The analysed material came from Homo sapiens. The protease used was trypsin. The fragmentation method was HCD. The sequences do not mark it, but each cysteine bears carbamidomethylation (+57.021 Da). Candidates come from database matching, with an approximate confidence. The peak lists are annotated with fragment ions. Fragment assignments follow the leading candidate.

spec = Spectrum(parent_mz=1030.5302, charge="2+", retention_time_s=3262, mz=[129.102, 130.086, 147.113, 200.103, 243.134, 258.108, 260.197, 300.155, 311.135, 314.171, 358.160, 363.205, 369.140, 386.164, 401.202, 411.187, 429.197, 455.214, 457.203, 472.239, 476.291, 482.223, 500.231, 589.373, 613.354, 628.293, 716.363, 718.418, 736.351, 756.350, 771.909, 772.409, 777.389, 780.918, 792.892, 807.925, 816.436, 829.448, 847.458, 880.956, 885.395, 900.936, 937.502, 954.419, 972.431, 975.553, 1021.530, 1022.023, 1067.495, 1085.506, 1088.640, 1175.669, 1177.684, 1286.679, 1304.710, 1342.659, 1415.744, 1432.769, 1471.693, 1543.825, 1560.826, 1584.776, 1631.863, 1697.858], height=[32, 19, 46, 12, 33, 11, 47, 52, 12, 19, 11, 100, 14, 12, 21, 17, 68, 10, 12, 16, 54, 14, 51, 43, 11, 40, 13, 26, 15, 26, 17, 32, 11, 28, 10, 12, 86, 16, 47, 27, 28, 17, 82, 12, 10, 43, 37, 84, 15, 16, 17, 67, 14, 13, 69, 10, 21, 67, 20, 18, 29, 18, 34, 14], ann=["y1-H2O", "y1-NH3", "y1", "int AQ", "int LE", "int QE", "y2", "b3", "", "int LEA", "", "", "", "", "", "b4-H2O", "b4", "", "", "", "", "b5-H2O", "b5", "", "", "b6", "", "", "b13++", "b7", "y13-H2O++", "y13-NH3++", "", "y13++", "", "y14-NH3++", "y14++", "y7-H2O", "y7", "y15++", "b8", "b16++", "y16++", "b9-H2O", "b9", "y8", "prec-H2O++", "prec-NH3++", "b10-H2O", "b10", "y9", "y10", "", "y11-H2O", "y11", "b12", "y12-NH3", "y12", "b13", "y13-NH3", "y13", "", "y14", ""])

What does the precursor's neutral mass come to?
By the relation M = (m/z − 1.00728) × 2, M is 2059.046 Da.

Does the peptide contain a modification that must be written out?
Yes, namely deamidation on Q14.

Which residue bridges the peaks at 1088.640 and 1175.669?
The match is serine (S): gap 87.029, residue mass 87.032.

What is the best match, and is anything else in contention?
ADLEAQQESLKEEQ(+0.98)LSLK - fairly high

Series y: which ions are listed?
y1, y2, y7, y8, y9, y10, y11, y12, y13, y14, y15 and y16.

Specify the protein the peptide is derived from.
Keratin, type I cuticular Ha7 (KRT37, O76014), residues 222 to 239 (shared; other genes: 1).

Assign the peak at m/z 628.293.
It is b6 at m/z 628.293: the first 6 residues (ADLEAQ), charge 1+.

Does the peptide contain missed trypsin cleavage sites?
Uncut after K11; total 1.